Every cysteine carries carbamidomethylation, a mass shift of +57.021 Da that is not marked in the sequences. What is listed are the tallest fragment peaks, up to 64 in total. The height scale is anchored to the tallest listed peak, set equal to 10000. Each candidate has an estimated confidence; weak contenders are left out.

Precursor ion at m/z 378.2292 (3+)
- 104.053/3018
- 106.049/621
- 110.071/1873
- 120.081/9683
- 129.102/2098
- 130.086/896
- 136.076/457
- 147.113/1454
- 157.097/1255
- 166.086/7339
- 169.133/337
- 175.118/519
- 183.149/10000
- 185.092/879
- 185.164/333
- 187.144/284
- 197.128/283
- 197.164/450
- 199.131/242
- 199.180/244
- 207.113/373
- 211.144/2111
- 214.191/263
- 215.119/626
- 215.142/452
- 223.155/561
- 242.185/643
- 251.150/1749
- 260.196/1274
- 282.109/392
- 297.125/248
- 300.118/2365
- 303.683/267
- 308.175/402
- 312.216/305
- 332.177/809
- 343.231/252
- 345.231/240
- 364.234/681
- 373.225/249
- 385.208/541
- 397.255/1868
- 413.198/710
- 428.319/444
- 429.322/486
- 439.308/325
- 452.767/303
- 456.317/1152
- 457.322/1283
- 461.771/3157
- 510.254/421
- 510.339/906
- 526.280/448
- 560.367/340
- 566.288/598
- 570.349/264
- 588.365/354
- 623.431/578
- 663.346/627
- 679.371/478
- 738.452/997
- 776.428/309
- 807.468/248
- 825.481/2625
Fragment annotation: 110.071: Imm-H, 129.102: y1-H2O, 130.086: y1-NH3, 147.113: y1, 183.149: a2, 199.131: y3^2+, 211.144: b2, 242.185: y2-H2O, 260.196: y2, 282.109: internal PSD-H2O, 300.118: internal PSD, 312.216: y5^2+, 364.234: internal LLH, 397.255: y3, 452.767: y8-H2O^2+, 461.771: y8^2+, 510.254: b5, 510.339: y4, 663.346: internal PSDLLH, 738.452: y6, 807.468: y7-H2O, 825.481: y7
Best match: PLPSDLLHLK
Estimated probability: 0.99
PTMs: none
Formula: C53H89N13O14
Mass error: +0.5 ppm
Intensity explained: 47%
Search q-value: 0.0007

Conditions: Source species: Arabidopsis thaliana. Conditions of this sample: material: anthers; time: flower stage 12-15; genotype: QQS overexpression (35S:QQS-Flag); extract: anti-FLAG immunoprecipitation. Enzyme used for proteolysis: trypsin. For these measurements the instrument was LTQ and fragmentation was done by HCD.